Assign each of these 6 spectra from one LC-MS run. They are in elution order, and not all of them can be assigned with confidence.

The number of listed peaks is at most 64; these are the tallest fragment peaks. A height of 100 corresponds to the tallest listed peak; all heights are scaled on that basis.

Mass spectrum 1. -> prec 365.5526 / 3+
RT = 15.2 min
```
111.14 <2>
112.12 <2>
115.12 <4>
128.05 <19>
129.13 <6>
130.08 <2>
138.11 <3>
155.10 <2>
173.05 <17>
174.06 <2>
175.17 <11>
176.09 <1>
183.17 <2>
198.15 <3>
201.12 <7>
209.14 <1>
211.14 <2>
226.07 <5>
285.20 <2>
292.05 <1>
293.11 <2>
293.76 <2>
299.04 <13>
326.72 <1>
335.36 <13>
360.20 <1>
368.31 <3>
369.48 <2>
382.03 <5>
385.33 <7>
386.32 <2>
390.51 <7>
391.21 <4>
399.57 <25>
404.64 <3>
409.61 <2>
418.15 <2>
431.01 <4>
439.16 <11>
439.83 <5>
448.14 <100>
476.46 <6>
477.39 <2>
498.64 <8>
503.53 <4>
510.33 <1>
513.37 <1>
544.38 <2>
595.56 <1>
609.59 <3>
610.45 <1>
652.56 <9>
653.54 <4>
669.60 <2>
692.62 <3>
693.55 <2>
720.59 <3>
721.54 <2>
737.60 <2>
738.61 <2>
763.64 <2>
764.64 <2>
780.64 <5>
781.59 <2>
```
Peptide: VTPQGARPLR - 99%
Labelled peaks:
173.05	a2
175.17	y1
201.12	b2
299.04	y8³⁺
335.36	y6²⁺
368.31	y3-NH3
385.33	y3
386.32	y3+i
399.57	y7²⁺
448.14	y8²⁺
498.64	y9²⁺
652.56	y6-NH3
653.54	y6-NH3+i

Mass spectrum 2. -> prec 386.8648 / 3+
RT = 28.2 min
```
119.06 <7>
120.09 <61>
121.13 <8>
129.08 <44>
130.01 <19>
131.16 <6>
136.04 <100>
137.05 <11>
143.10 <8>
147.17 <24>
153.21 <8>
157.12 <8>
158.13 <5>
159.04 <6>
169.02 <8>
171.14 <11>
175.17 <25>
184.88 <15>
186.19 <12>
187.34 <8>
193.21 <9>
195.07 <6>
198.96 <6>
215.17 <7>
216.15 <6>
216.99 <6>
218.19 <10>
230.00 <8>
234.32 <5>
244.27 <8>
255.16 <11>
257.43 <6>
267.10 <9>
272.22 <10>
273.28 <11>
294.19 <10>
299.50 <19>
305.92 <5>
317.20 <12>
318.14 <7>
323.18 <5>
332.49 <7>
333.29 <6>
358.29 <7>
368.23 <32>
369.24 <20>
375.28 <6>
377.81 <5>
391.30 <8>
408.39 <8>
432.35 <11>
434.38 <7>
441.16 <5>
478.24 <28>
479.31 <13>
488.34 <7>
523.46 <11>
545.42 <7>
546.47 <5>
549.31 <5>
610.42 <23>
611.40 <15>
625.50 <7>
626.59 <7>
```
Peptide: KGLSYSDNFK - 99%
Labelled peaks:
120.09	immonium F
129.08	y1-H2O
136.04	immonium Y
147.17	y1
186.19	b2
294.19	y2
305.92	y5²⁺
368.23	b4-H2O
408.39	y3
523.46	y4
549.31	b5
610.42	y5

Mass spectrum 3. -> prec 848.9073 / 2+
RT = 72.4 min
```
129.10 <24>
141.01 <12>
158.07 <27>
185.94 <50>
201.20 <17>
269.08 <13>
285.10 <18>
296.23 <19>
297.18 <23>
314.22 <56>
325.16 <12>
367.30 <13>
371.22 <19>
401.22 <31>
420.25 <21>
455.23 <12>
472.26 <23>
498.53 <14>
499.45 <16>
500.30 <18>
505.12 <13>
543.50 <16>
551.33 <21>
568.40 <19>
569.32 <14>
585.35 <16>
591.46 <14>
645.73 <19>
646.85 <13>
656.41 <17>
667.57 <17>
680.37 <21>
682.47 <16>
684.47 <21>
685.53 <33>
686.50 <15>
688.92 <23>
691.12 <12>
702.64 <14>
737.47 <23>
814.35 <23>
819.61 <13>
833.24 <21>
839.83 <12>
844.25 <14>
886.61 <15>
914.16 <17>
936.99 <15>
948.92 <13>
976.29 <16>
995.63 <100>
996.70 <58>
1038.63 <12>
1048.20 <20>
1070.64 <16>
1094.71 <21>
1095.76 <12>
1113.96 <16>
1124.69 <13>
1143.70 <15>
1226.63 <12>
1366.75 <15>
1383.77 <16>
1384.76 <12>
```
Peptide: NAQGTMVPMSSFADLK - 90%
Labelled peaks:
129.10	y1-H2O
158.07	a2
185.94	b2
296.23	b3-H2O
297.18	b3-NH3
314.22	b3
371.22	b4
455.23	b5-NH3
472.26	b5
498.53	y9²⁺
585.35	b6-H2O
680.37	y6
839.83	parent-H2O²⁺
995.63	y9
996.70	y9+i
1094.71	y10
1095.76	y10+i
1383.77	y13
1384.76	y13+i

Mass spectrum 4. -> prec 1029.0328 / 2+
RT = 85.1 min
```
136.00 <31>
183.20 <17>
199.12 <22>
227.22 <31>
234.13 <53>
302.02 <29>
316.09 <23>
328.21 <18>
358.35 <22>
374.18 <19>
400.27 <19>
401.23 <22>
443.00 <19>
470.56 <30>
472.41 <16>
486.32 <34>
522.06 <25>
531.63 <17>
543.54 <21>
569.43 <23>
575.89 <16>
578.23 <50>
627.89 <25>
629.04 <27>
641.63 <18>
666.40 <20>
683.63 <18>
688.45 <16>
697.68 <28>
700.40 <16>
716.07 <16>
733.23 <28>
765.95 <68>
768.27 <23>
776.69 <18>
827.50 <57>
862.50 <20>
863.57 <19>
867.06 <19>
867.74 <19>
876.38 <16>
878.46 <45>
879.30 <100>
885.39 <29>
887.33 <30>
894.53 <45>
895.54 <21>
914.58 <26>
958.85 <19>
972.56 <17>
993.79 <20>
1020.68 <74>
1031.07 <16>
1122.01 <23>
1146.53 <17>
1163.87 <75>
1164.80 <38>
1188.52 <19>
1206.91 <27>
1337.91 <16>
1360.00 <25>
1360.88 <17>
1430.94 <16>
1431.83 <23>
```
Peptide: WDVLIAPRPDPVEGFMSK - 90%
Labelled peaks:
234.13	y2
302.02	b2
401.23	b3
486.32	a4
569.43	y5
716.07	y13²⁺
878.46	y16²⁺
894.53	y8
895.54	y8+i
1163.87	b10
1164.80	b10+i
1360.00	b12 or y12
1430.94	y13

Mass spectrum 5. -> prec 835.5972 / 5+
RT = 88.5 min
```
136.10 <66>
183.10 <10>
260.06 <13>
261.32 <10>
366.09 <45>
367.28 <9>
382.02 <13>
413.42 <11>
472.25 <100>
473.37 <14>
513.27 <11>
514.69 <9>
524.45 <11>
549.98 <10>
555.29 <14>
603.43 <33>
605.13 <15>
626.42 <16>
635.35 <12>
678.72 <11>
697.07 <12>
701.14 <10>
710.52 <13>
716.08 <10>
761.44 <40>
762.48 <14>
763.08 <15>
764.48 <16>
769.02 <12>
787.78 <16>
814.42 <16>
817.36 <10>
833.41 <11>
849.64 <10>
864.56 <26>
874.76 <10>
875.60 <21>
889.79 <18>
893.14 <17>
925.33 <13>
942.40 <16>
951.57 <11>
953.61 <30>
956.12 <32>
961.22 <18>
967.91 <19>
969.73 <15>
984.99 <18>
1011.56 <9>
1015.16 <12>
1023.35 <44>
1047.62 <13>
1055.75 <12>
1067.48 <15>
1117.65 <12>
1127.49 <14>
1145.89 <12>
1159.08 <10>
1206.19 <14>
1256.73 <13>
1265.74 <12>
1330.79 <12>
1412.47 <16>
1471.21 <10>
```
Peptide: SDYLFTSESVSEGHPDKVSDRISDTVVDAYLSAMPEAR - 60%
Labelled peaks:
136.10	immonium Y
366.09	b3
367.28	b3+i
472.25	y4
473.37	y4+i
603.43	y5
626.42	b5
761.44	y7
762.48	y7+i
814.42	b7

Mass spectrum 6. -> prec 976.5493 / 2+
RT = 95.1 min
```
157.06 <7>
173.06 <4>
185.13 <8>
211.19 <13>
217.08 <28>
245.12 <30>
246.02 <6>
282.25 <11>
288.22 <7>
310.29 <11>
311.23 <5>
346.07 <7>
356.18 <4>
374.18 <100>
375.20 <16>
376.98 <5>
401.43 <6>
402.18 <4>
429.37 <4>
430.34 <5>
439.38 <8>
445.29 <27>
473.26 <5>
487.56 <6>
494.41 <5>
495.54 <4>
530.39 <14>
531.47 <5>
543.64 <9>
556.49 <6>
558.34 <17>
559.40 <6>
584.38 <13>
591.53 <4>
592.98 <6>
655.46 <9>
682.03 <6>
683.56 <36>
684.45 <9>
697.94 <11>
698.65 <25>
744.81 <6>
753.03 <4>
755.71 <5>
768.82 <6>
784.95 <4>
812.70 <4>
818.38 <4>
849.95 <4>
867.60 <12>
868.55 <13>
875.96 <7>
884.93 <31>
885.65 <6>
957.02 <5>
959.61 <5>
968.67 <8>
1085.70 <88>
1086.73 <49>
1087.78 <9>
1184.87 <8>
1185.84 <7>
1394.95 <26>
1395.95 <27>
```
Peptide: ALPFEPLVPNETTIAAIR - 99%
Labelled peaks:
185.13	b2
282.25	b3
288.22	y2
401.43	a4
429.37	b4
430.34	y4
530.39	a5
543.64	y10²⁺ or y5
558.34	b5
559.40	b5+i
592.98	y11²⁺
655.46	b6
697.94	y13²⁺
867.60	b8
884.93	y16²⁺
1085.70	y10
1086.73	y10+i
1184.87	y11
1185.84	y11+i
1394.95	y13
1395.95	y13+i

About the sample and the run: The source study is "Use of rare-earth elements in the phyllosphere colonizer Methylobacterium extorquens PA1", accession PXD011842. The sample derives from Methylorubrum extorquens PA1. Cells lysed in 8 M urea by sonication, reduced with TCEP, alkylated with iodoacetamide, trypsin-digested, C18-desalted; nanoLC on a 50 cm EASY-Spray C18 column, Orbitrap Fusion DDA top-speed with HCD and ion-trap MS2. Sample details: strain: PA1; material: bacterial cells. Proteins were proteolysed with trypsin. Instrument used: Orbitrap Fusion. Fragmentation used: HCD. MS2 resolution: low (0.5 m/z tolerance).